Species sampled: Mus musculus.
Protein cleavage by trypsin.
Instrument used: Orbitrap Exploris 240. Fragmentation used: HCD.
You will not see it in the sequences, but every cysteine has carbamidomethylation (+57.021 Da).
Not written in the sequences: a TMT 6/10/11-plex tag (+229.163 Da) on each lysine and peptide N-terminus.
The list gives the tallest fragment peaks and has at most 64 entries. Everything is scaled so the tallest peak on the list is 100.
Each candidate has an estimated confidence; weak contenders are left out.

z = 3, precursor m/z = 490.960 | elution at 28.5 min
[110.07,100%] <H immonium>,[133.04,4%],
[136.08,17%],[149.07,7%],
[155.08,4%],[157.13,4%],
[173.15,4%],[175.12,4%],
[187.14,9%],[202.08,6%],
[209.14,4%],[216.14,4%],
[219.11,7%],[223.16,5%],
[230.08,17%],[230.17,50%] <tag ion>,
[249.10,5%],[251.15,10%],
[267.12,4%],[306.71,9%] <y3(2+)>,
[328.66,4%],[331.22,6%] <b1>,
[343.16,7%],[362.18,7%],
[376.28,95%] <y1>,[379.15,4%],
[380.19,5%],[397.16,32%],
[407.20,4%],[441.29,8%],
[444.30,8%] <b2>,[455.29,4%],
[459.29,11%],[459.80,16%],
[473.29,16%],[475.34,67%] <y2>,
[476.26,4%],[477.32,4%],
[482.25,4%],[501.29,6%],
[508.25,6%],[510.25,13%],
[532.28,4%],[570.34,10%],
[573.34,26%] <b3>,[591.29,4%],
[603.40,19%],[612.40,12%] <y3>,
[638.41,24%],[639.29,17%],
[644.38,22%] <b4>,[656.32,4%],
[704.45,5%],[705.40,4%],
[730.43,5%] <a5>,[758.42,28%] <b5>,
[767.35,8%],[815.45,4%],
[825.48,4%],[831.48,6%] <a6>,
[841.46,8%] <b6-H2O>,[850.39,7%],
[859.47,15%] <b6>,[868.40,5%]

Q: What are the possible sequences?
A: {"TLEANTHVK": "99%"}

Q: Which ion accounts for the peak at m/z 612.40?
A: The peak at m/z 612.40 is the ion y3, which here means the last 3 residues (HVK), charge 1+.

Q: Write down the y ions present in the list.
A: y1, y2 and y3.